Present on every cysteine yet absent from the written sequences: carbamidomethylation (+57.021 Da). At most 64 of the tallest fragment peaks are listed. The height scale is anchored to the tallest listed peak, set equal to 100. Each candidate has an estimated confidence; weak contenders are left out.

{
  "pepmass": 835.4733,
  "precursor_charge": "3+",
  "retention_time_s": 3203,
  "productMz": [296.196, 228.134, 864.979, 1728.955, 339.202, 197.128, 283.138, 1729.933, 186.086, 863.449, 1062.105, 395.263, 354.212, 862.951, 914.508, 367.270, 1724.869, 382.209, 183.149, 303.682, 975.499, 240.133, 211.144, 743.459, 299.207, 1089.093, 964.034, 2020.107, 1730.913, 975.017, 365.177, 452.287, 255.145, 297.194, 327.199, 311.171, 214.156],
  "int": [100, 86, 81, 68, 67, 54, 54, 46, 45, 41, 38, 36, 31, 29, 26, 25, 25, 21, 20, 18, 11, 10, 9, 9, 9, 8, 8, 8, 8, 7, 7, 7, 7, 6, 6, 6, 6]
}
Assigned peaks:
- 743.459: y7
- 1728.955: y16
- 864.979: y16^2+
- 914.508: y17^2+ +V
- 964.034: y18^2+ +V
- 1062.105: y20^2+ +PV
- 186.086: b2 +AN
- 283.138: b3 +P
- 382.209: b4 +V
- 365.177: b4-NH3
- 255.145: a3
- 354.212: a4
- 296.196: internal VPV
- 311.171: internal NPV
- 339.202: internal PIGA
- 395.263: internal VPVV
First choice: ANPVPVVVPIGAEENFKGVVDLIK
Estimated probability: 0.45
Lower-ranked matches: ANPVPVVVPIGAEENFKGVVDLLK 0.45
I/L variants: identical fragment masses.
Measured neutral mass: 2503.398 Da

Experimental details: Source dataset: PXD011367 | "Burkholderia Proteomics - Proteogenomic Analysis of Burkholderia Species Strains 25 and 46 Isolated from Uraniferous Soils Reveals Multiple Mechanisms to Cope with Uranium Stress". The sample originates from Burkholderia sp. H5.7(2011). Sample details: strain: SRS-46; genome: SAMN08567954; material: cells; treatment: uranyl nitrate; dose: 1000 µM uranium; time: 1 day; medium: 4 M medium with 0.04% yeast extract. The protein sample was treated with trypsin for digestion. Spectra from Q Exactive.